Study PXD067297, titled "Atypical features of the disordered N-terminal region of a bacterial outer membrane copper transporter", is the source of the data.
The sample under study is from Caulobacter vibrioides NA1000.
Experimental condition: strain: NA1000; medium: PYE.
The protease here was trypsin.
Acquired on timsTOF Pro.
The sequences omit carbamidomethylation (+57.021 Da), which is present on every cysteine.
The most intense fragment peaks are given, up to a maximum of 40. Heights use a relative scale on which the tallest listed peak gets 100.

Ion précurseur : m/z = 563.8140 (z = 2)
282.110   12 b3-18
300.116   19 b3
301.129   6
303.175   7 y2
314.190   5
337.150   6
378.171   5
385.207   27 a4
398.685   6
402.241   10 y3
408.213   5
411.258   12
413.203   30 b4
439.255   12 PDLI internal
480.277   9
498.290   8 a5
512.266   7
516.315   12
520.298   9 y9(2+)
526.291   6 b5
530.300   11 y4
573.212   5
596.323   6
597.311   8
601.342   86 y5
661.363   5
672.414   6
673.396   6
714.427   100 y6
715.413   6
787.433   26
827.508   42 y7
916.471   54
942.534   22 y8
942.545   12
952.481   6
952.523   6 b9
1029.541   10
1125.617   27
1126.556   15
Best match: SPDLIAQVQR - 0.99
Modified residues: none | Molecular formula: C48H83N15O16 | Calculated mass: 1125.6142 Da | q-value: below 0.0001 | Protein match: YcxB-like membrane protein (CCNA_00040, A0A0H3C547) | Protein positions: 174-183 | Measured neutral mass: 1125.613 Da